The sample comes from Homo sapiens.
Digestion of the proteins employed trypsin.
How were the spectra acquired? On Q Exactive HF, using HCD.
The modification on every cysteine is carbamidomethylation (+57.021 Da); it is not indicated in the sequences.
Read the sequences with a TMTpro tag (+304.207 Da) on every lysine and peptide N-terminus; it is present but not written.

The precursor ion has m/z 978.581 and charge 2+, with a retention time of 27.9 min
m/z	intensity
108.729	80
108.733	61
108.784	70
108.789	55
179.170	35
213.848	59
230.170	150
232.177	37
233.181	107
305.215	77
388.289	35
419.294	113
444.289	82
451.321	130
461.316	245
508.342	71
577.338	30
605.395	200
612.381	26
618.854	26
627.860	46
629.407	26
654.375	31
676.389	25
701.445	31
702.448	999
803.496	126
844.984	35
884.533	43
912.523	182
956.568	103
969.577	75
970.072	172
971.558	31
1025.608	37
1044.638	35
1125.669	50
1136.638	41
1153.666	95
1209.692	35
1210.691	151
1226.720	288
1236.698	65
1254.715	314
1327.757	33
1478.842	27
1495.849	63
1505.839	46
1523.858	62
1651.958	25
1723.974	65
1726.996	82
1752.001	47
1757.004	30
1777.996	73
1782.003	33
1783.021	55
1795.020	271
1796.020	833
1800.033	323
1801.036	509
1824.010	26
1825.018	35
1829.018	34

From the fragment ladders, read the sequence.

Precursor at m/z 978.581 and 2+, hence neutral mass 1955.147 Da.

In the y series, reading runs from the C-terminus and begins at water plus a proton (19.018):
y1 451.321: +432.303 = K(+304.21)
y2 508.342: +57.021 = G
y3 605.395: +97.053 = P
y4 702.448: +97.053 = P
y5 803.496: +101.048 = T
y7 1044.638: +241.142 = possibly L/I + Q
y 1327.757: +283.119 = possibly P + W
y 1495.849: +168.092 = possibly A + P
What is left from the last y ion to MH+: 460.31 = R with the terminal +304.21

b ions read from the N-terminal end; the starting point is a proton (1.007):
b1 461.316: +460.309 = R with the terminal +304.21
b3 629.407: +168.091 = possibly A + P
b 912.523: +283.116 = possibly P + W
b 1025.608: +113.085 = L/I
b 1153.666: +128.058 = Q
b 1254.715: +101.049 = T
b 1505.839: +251.124 = an unresolved gap
Going from the last b ion to the whole peptide (MH+ minus water): 432.31 = K(+304.21)

Together the steps give R{168.091}{283.116}LQTPPGK, with each open stretch written as its mass. Mass does not tell L from I, so L stands for either.

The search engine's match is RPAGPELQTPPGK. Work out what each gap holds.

Gap 168.091 -> PA (168.090)
Gap 283.116 -> GPE (283.117)
The whole peptide comes to 1955.145 Da, against 1955.147 measured.

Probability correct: 99%
Annotated peaks:
y4+ 702.45
b9+ 1254.72
a9+ 1226.72
b1+ 461.32
y3+ 605.40
b6+ 912.52
parent-NH3++ 970.07
y1+ 451.32
y5+ 803.50
b8+ 1153.67
tag ion 305.22
parent-H2O++ 969.58
y2+ 508.34
b9-H2O+ 1236.70
y12+ 1495.85
a8+ 1125.67
b12+ 1505.84
b9++ 627.86
a6+ 884.53
b8-NH3+ 1136.64
b7+ 1025.61
y7+ 1044.64
y10+ 1327.76
b8++ 577.34
b9-H2O++ 618.85
b3-NH3+ 612.38
b3+ 629.41
b10++ 676.39